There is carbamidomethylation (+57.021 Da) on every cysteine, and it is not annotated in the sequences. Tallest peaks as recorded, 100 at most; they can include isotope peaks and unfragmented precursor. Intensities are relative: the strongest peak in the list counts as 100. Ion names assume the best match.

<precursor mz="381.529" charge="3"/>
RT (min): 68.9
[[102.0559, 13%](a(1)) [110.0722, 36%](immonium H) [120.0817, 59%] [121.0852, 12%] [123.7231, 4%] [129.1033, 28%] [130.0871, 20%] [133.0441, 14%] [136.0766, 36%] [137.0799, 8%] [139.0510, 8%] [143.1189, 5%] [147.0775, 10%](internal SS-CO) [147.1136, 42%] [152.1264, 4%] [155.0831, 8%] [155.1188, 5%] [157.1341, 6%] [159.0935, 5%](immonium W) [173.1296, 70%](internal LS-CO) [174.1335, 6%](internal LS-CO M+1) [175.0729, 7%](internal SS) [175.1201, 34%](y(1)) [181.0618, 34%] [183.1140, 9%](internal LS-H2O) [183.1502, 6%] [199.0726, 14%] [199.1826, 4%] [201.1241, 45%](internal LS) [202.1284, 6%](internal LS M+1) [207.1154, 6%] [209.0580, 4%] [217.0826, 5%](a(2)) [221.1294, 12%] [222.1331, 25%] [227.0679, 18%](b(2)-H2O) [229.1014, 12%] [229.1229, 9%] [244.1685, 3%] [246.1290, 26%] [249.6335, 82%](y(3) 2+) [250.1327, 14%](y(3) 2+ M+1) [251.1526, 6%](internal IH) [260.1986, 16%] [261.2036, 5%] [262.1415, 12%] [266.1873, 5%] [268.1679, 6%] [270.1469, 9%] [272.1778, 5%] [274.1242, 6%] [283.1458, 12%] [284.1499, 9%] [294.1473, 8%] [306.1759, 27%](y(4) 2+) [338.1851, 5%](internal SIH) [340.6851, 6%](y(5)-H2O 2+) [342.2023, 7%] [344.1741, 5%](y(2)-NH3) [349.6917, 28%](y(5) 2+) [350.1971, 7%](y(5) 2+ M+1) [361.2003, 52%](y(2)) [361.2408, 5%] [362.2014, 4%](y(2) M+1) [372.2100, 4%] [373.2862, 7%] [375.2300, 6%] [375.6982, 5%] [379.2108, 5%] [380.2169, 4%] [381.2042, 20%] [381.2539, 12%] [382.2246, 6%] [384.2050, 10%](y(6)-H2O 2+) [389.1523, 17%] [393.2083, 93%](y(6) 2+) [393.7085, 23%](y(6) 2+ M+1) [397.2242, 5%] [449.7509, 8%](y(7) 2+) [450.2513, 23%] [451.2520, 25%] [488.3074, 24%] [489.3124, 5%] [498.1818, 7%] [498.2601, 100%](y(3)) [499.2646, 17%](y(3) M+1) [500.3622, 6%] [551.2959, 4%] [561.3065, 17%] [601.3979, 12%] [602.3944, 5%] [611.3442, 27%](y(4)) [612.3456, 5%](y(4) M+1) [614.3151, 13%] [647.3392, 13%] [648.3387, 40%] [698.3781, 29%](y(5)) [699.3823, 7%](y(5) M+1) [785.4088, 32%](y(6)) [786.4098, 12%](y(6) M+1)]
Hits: {"EDLSSIHWR": 0.90}
Share of listed intensity explained: 52%; Cleavages seen: 7 of 8; Precursor neutral mass: 1141.565 Da

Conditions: Proteins were proteolysed with trypsin. Precursor fragmentation: HCD.